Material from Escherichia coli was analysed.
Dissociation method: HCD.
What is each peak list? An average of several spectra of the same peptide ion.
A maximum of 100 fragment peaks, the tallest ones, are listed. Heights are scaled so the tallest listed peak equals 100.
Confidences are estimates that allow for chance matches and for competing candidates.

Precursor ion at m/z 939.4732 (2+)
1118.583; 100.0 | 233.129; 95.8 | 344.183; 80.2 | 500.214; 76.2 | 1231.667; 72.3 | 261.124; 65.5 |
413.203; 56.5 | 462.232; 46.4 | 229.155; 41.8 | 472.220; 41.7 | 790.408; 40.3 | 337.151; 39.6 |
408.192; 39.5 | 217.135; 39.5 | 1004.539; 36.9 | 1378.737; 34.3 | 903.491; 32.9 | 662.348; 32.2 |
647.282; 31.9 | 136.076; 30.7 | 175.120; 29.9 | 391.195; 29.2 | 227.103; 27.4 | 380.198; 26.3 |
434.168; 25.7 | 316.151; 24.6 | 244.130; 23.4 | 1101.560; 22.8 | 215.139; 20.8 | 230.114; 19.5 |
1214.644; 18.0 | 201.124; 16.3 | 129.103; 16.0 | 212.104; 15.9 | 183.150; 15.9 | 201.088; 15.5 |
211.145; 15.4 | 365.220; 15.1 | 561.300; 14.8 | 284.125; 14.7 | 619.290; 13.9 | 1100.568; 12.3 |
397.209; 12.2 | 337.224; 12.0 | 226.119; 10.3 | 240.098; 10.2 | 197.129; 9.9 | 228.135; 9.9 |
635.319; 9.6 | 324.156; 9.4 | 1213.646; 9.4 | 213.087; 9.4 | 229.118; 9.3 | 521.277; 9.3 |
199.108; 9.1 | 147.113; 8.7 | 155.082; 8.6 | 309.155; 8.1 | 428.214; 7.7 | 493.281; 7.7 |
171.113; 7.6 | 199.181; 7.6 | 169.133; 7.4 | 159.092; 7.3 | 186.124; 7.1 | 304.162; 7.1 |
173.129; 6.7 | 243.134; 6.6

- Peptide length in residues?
  16 residues in total.

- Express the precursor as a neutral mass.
  1876.932 Da, obtained as 2 × (m/z − 1.00728).

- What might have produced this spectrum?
  Q[Gln->pyro-Glu]QPYFLNTLQTVASER, probability 0.99

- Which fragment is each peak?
  136.076 Y immonium; 171.113 int(VA); 173.129 int(TV-CO); 175.120 y_1; 197.129 int(TL-H2O); 201.124 int(TV); 212.104 a_2; 215.139 int(TL); 226.119 int(QP); 228.135 int(LN); 230.114 int(QT); 233.129 int(PY-CO); 240.098 b_2; 261.124 int(PY); 304.162 y_2; 309.155 a_3; 337.151 b_3; 391.195 y_3; 408.192 int(PYF); 462.232 y_4; 472.220 a_4; 500.214 b_4; 521.277 int(PYFL); 561.300 y_5; 619.290 a_5; 635.319 int(PYFLN); 647.282 b_5; 662.348 y_6; 790.408 y_7; 903.491 y_8; 1004.539 y_9; 1100.568 y_10-H2O; 1101.560 y_10-NH3; 1118.583 y_10; 1213.646 y_11-H2O; 1214.644 y_11-NH3; 1231.667 y_11; 1378.737 y_12

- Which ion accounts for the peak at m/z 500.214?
  Assignment for m/z 500.214: b_4, i.e. the first 4 residues (QQPY), charge 1+.